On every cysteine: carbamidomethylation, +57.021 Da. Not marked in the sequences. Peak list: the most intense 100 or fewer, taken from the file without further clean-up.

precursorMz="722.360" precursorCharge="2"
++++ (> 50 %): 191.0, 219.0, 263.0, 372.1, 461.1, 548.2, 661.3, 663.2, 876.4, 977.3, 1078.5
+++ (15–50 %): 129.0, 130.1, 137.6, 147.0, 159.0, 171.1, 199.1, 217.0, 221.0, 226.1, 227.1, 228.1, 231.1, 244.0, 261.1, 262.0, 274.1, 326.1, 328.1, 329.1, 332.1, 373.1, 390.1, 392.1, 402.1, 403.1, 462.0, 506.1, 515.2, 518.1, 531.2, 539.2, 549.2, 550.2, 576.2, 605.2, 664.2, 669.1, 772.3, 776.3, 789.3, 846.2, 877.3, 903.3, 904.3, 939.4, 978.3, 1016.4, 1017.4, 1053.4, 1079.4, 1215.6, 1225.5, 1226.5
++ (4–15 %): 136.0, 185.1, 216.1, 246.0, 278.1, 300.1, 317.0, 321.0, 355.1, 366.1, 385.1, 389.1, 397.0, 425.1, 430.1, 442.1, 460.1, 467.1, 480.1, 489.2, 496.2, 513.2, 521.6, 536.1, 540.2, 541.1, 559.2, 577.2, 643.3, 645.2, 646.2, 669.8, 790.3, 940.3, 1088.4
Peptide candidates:
1) AFFTTSQLSAQDK, probability 0.99
Calculated mass: 1442.7042 Da
Bond coverage: 10 of 12
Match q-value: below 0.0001
Order taken from the database: A1-F2, Q11-D12
Fragment ions: 548.2 y5, 219.0 b2, 191.0 a2, 876.4 y8, 977.3 y9, 661.3 y6, 461.1 y4, 1078.5 y10, 372.1 y3-H2O, 390.1 y3, 244.0 y2-H2O, 978.3 y9 13C, 1079.4 y10 13C, 129.0 y1-H2O, 549.2 y5 13C, 789.3 y7, 147.0 y1, 1225.5 y11, 877.3 y8 13C, 1226.5 y11 13C, 462.0 y4 13C, 467.1 b4, 643.3 y6-H2O, 366.1 b3, 489.2 y9++

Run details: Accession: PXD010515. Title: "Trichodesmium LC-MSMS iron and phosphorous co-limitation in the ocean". Sample origin: Trichodesmium erythraeum IMS101. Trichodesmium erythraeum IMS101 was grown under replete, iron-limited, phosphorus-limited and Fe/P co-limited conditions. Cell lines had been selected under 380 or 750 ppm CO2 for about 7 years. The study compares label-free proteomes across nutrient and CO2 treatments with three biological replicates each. Conditions of this sample: strain: IMS101. The digest was prepared with trypsin. Which instrument? Orbitrap Fusion. The fragment scans are low resolution (about ±0.5 m/z).